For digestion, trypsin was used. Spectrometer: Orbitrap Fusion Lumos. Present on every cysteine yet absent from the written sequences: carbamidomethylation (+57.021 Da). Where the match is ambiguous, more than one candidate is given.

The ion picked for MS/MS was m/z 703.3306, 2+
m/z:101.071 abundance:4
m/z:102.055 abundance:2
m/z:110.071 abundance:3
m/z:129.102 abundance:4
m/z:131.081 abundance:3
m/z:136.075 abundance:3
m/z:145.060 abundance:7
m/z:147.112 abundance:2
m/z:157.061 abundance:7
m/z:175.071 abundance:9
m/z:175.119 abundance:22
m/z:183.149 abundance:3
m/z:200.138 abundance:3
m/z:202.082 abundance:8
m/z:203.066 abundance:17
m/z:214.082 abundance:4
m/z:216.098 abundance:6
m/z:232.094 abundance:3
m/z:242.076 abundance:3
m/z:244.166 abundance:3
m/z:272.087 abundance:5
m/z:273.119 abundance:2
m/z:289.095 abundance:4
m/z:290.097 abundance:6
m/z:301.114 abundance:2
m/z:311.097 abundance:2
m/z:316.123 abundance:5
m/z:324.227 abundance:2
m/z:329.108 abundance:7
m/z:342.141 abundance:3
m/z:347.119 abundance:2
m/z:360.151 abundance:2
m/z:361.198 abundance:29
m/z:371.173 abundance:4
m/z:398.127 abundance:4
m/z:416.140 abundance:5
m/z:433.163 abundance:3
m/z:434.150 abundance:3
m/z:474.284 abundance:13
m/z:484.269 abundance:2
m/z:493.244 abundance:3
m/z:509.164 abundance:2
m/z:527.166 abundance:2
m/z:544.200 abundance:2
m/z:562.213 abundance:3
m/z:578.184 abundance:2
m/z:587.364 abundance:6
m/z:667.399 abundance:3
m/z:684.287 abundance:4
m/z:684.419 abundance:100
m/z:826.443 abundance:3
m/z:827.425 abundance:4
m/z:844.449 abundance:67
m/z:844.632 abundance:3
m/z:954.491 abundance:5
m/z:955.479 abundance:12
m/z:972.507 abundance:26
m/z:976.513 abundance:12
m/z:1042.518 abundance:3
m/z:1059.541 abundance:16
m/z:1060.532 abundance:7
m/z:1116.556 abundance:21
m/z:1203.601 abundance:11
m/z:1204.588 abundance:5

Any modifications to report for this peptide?
Nope.

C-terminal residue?
R = arginine.

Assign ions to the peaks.
175.119 -> y1, 361.198 -> y2, 474.284 -> y3, 587.364 -> y4, 684.419 -> y5, 844.449 -> y6, 972.507 -> y7, 1059.541 -> y8, 1116.556 -> y9, 1203.601 -> y10, 203.066 -> b2, 290.097 -> b3, 347.119 -> b4, 434.150 -> b5, 562.213 -> b6, 667.399 -> y5-NH3, 827.425 -> y6-NH3, 955.479 -> y7-NH3, 1042.518 -> y8-NH3, 272.087 -> b3-H2O, 329.108 -> b4-H2O, 416.140 -> b5-H2O, 544.200 -> b6-H2O, 175.071 -> a2, 145.060 -> int. SG, 214.082 -> int. SGS-H2O, 216.098 -> int. SQ, 232.094 -> int. SGS, 273.119 -> int. GSQ, 289.095 -> int. QC, 324.227 -> int. PLL, 360.151 -> int. SGSQ, 371.173 -> int. CPL, 101.071 -> Imm-Q

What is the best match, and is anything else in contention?
SDSGSQCPLLWR (99%)

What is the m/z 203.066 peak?
The peak at m/z 203.066 is b2: the first 2 residues (SD), charge 1+.